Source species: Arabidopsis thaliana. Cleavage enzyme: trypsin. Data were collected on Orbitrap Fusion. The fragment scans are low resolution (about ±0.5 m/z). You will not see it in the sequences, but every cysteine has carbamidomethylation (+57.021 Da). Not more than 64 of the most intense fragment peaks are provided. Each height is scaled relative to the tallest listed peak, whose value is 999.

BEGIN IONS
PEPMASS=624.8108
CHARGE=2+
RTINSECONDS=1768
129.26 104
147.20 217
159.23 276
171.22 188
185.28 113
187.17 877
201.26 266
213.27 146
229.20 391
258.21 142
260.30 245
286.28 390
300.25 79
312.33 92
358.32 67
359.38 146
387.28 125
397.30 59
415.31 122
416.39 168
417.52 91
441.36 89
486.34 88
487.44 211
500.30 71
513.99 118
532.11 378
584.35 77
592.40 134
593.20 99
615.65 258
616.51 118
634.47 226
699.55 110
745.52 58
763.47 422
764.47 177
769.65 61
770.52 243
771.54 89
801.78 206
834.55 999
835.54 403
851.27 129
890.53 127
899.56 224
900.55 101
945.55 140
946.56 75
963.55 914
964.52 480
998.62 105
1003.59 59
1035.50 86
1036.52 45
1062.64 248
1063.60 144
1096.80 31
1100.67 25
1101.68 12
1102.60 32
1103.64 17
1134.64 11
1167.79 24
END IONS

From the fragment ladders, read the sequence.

Precursor (2+) at m/z 624.8108: neutral mass 1247.607 Da.

y series, read from the C-terminus, beginning at water plus a proton (19.018):
y1 147.20: +128.18 = K/Q
y2 260.30: +113.10 = L/I
y3 359.38: +99.08 = V
y4 416.39: +57.01 = G
y5 487.44: +71.05 = A
y6 634.47: +147.03 = maybe F, or M(+15.99)
y7 763.47: +129.00 = E
y8 834.55: +71.08 = A
y9 963.55: +129.00 = E
y10 1062.64: +99.09 = V
Going from the last y ion to the whole peptide (MH+): 185.97 = possibly W, or A + D, or E + G, or S + V (order not shown)

b ladder as read from the N-terminus, with a proton (1.007) as the base:
b? 187.17: +186.16 = possibly W, or A + D, or E + G, or S + V (order not shown)
b? 286.28: +99.11 = V
b? 415.31: +129.03 = E
b? 486.34: +71.03 = A
b? 890.53: +404.19 = residues left unassigned
b? 1102.60: +212.07 = possibly D + P, or L/I + V (order not shown)
Remaining mass between the last b ion and MH+ - H2O: 128.00 = K/Q

Putting the steps together: <186.16>VEAE<147.03>AGVL(K/Q). This is not a full sequence. Read L as L or I.

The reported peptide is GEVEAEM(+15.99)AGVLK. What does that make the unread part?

GE weighs 186.064, for the gap of 186.16.
M(+15.99) weighs 147.035, for the gap of 147.03.
Calculated mass 1247.607 Da; observed 1247.607 Da.

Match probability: 99%
Peak assignments:
mz,ion
834.55,y8
963.55,y9
187.17,b2
964.52,y9 isotope
763.47,y7
835.54,y8 isotope
286.28,b3
532.11,y10++
159.23,a2
1062.64,y10
260.30,y2
634.47,y6
147.20,y1
487.44,y5
764.47,y7 isotope
416.39,y4
359.38,y3
1063.60,y10 isotope
258.21,a3
945.55,y9-H2O
890.53,b9
387.28,a4
415.31,b4
129.26,y1-H2O
486.34,b5
397.30,b4-H2O
745.52,y7-H2O
1102.60,b11
1103.64,b11 isotope